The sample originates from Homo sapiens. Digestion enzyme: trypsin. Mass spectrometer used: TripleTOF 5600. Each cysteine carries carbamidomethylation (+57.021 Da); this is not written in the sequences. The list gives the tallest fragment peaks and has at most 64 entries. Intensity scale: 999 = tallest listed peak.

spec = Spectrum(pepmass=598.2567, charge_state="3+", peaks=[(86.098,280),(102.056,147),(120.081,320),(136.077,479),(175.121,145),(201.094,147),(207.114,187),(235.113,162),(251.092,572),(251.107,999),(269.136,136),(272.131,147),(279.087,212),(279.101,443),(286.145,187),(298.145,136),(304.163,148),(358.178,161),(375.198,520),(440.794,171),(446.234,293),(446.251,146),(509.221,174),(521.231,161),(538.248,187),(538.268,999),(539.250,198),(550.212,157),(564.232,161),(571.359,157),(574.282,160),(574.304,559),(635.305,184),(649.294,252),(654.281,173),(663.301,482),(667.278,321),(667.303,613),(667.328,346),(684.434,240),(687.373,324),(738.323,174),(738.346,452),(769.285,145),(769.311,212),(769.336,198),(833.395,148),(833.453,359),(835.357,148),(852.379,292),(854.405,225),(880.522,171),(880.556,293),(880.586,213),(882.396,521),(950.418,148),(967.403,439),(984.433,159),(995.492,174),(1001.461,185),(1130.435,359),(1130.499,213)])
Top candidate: DYIDGVYDNAEYAER (confidence 0.99)
Molecular formula: C78H109N19O30
Backbone bonds with an ion: 11 of 14
Precursor neutral mass: 1791.748 Da
Fragment annotation: 86.098 is imm(L/I); 102.056 is imm(E); 136.077 is imm(Y); 175.121 is y1; 251.107 is a2; 279.101 is b2; 304.163 is y2; 358.178 is y3-NH3; 375.198 is y3; 521.231 is y4-NH3; 538.268 is y4; 564.232 is b5; 635.305 is a6; 649.294 is y5-H2O; 663.301 is b6; 667.303 is y5; 738.346 is y6; 835.357 is y7-NH3; 852.379 is y7; 967.403 is y8